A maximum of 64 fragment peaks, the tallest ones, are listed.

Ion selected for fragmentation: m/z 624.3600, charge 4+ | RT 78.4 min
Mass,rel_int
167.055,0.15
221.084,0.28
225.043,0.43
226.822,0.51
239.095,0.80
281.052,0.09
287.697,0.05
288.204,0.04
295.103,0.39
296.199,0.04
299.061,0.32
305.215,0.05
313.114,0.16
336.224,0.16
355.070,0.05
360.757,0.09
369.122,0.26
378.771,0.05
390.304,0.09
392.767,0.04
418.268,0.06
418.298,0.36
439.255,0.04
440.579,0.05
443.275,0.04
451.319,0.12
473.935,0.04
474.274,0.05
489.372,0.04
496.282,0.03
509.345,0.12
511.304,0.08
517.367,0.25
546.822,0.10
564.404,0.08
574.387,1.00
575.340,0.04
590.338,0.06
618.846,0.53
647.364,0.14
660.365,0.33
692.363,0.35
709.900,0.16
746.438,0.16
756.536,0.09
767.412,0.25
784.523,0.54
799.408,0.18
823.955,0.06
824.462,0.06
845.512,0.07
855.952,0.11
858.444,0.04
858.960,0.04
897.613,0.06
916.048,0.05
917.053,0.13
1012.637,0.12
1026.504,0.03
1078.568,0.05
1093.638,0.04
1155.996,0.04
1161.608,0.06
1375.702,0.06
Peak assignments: 360.757 = y3(2+) +LK[+304.2071]R; 418.268 = y4(2+) +D; 511.304 = y6(2+) +GE; 546.822 = y7(2+) +A; 590.338 = y8(2+) +S; 618.846 = y9(2+) +G; 692.363 = y10(2+) +M[+15.9949]; 799.408 = y12(2+) +DV; 855.952 = y13(2+) +I; 418.298 = b1 +[+304.2071]-L; 517.367 = b2 +V; 574.387 = b3 +G; 784.523 = b5 +PL; 897.613 = b6 +I; 1012.637 = b7 +D; 474.274 = y5-NH3(2+); 660.365 = y10-CH4SO(2+); 767.412 = y12-CH4SO(2+); 823.955 = y13-CH4SO(2+); 390.304 = a1; 489.372 = a2; 439.255 = internal-PLID; 305.215 = whole tag; 824.462 = y13-CH4SO(2+)+i
Assignment: [+304.2071]-LVGPLIDVM[+15.9949]GSAGEDLK[+304.2071]R (0.99)
Formula: C97[13C]14H190N24[15N]4O33S; Monoisotopic mass: 2493.4122 Da; Mass error: -0.5 ppm; Share of listed intensity explained: 47%; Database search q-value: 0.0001; Order not fixed by the main ion series: P4-L5, G13-E14, L16-R18

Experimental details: Cleavage enzyme: trypsin. The spectra were recorded on Orbitrap Fusion Lumos.